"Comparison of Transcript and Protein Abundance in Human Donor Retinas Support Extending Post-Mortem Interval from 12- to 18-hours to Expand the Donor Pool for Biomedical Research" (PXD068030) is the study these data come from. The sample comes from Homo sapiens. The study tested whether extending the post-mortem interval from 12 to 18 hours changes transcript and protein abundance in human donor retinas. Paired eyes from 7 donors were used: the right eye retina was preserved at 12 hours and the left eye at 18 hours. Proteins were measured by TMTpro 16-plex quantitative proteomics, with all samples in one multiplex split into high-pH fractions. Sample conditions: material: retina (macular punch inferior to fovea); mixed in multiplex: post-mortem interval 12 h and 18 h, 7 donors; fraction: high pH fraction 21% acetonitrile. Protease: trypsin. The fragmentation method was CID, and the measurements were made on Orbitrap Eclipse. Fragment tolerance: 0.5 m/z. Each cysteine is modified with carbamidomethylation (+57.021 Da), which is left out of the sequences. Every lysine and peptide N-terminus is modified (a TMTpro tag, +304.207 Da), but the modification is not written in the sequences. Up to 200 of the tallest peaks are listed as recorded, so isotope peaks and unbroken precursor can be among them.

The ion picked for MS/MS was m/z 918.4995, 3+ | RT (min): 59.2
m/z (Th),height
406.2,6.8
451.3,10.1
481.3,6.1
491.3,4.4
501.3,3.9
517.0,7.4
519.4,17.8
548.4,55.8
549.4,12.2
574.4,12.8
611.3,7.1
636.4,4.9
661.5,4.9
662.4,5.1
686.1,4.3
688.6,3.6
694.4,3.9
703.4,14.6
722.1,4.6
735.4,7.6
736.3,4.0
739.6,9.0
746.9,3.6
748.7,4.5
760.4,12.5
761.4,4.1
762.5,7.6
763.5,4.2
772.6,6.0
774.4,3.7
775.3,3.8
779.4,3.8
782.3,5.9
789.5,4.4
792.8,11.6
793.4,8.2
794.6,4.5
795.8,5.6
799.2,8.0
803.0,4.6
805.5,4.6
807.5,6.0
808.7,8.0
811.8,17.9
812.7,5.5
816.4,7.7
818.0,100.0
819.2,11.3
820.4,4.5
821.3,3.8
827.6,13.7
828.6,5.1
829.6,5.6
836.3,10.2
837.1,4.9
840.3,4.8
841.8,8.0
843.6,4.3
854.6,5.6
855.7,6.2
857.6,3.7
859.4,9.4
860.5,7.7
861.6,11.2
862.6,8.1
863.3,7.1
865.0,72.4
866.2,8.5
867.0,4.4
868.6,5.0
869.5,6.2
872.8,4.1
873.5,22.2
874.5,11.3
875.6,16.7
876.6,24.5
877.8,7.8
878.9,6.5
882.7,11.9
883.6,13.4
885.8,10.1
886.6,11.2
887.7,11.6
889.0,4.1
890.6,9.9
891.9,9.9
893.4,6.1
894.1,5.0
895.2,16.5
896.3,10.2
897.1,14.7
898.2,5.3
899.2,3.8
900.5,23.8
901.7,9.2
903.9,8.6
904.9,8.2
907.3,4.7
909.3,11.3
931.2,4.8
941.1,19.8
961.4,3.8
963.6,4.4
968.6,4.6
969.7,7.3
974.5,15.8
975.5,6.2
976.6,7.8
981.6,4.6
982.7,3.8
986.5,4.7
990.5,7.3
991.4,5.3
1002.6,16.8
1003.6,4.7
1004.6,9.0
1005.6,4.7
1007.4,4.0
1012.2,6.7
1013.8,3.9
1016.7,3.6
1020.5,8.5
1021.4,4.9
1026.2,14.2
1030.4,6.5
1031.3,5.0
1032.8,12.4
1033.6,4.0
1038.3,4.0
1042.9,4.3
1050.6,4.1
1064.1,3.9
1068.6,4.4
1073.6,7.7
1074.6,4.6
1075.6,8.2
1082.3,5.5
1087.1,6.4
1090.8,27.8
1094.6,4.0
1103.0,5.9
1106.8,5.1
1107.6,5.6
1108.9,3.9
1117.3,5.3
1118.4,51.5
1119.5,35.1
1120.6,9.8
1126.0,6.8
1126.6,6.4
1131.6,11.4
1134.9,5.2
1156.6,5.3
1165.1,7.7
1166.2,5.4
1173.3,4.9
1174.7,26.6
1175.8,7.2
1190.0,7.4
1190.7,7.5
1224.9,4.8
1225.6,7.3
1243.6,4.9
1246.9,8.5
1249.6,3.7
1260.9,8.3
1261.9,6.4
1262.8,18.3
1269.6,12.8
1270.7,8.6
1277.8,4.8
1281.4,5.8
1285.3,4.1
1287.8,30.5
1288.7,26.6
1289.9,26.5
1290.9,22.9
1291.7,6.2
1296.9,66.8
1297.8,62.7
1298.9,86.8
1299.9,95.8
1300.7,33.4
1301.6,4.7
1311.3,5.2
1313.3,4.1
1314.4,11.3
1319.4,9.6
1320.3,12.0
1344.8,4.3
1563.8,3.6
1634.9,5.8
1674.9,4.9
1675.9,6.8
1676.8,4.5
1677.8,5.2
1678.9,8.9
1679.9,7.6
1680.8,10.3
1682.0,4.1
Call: TLPSATEDAKEEGLEAQISR
Confidence in the match: firm
Mods: only the fixed ones | Chemical formula: C105[13C]14H199N27[15N]4O42 | Calculated mass: 2752.4740 Da | Mass error: +1.0 ppm | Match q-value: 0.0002 | Species: Homo sapiens | Measured neutral mass: 2752.477 Da | Stretches of unproven order: P3-E7, G13-L14, A16-I18, S19-R20
Assignments:
y5: 574.4
y6: 703.4
y8: 873.5
y9: 1002.6
y10: 1131.6
y11: 1563.8
y12: 1634.9
y12²⁺: 818.0
y18²⁺: 1118.4
y19²⁺: 1174.7
b1: 406.2
b2: 519.4
b7: 1004.6
b9: 1190.7
b11²⁺: 876.6
b12²⁺: 941.1
b15²⁺: 1090.8
b18²⁺: 1246.9
b7-H2O: 986.5
y13²⁺ or b6: 875.6
y16²⁺ or b14²⁺: 1026.2
y8 13C: 874.5
y9 13C: 1003.6
b7 13C: 1005.6